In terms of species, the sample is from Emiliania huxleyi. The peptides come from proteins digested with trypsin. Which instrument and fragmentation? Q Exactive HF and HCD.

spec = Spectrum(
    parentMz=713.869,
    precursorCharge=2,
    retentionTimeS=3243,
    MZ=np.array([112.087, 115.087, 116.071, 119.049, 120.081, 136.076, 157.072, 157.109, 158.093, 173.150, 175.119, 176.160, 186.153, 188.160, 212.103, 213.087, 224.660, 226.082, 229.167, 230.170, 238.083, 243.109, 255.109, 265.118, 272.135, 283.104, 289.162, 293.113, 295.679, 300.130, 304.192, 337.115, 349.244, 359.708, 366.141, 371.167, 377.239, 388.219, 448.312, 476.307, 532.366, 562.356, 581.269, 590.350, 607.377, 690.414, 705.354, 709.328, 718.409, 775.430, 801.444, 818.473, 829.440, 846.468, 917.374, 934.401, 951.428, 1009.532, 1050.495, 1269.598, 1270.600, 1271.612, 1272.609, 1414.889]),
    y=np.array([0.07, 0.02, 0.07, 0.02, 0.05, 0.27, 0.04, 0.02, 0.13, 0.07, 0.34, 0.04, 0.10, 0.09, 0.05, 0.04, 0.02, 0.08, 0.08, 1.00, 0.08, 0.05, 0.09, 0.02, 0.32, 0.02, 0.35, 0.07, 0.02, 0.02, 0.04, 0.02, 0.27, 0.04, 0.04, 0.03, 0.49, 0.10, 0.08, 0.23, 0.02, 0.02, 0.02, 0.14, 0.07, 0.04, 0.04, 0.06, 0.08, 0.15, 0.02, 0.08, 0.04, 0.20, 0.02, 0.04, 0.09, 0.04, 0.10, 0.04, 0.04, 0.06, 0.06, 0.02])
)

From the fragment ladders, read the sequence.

Neutral mass 1425.723 Da (precursor m/z 713.869, 2+).

The y-ion series, read from the C-terminus, with a start of 19.018 (water plus a proton):
y1 175.119: +156.101 = R
y2 289.162: +114.043 = N
y4 581.269: +292.107 = maybe E + Y; order not shown
y? 709.328: +128.059 = maybe Q, or A + G; order not shown
y? 951.428: +242.100 = maybe N + Q; order not shown
y? 1050.495: +99.067 = V
From the last y ion up to MH+: 376.24 = F with the terminal +229.16

Stepping through the b ions from the N-terminus, beginning from a proton (1.007):
b1 377.239: +376.232 = F with the terminal +229.16
b2 476.307: +99.068 = V
b3 590.350: +114.043 = N
b4 718.409: +128.059 = Q
b5 775.430: +57.021 = G
b6 846.468: +71.038 = A
b7 1009.532: +163.064 = Y
Last b ion to whole peptide (MH+, less water): 399.19 = an unassigned stretch

Between the cleavages of b 1009.532 and y 289.162, by the precursor mass: 129.04 = E

Record: peptide [+229.1629]-FVNQGAYENR, matched; mass 1425.720 Da, calculated.

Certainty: near certain
Assigned peaks: 112.087 (imm(R-NH3)), 120.081 (imm(F)), 136.076 (imm(Y)), 157.109 (y1-H2O), 158.093 (y1-NH3), 175.119 (y1), 230.170 (intact tag), 243.109 (internal-NQ), 265.118 (internal-YE-CO), 272.135 (y2-NH3), 289.162 (y2), 293.113 (internal-YE), 300.130 (internal-NQG), 349.244 (a1), 371.167 (internal-NQGA), 377.239 (b1), 448.312 (a2), 476.307 (b2), 562.356 (a3), 581.269 (y4), 590.350 (b3), 690.414 (a4), 705.354 (p-NH3++), 709.328 (y6), 718.409 (b4), 775.430 (b5), 818.473 (a6), 829.440 (b6-NH3), 846.468 (b6), 934.401 (y8-NH3), 951.428 (y8), 1009.532 (b7), 1050.495 (y9)